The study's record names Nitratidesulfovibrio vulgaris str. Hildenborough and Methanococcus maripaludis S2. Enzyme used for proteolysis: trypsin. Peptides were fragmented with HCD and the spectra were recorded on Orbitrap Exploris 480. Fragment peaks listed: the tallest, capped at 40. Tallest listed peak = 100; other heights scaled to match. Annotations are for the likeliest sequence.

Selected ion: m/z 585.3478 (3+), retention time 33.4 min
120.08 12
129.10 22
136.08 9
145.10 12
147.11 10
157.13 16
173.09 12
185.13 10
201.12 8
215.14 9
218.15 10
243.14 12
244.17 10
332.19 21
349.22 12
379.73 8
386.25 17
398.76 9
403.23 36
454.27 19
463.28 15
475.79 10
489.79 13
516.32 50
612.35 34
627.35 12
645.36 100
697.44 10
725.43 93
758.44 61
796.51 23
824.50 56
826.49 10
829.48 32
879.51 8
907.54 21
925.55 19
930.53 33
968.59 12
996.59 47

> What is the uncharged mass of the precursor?
(m/z − 1.00728) × 3 = 1753.022 Da.

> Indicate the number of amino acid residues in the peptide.
Peptide length = 17 residues.

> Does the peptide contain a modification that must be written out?
Modifications to report: none.

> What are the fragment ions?
645.36 y6; 725.43 b7; 758.44 y7; 824.50 b8; 516.32 y5; 996.59 b10; 403.23 y4; 612.35 b6; 930.53 y9; 829.48 y8; 796.51 a8; 129.10 a2; 907.54 b9-18; 332.19 y3; 925.55 b9; 454.27 b9-18^2+; 157.13 internal AI-28; 463.28 b9^2+; 489.79 b10-18^2+; 627.35 y6-18; 243.14 internal EL; 968.59 a10; 145.10 internal TA-28; 173.09 internal TA; 147.11 y1; 218.15 y2; 697.44 a7; 185.13 internal AI; 215.14 internal EL-28; 201.12 y2-17; 379.73 y7^2+

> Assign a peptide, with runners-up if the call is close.
GVIRGELVTAIELANAK [99%]

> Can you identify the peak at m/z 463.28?
The peak at m/z 463.28 belongs to b9^2+, i.e. the first 9 residues (GVIRGELVT), charge 2+.

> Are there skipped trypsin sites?
Missed cleavage count: 1; located after R4.

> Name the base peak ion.
What appears at m/z 645.36 is y6, namely the last 6 residues (ELANAK), charge 1+.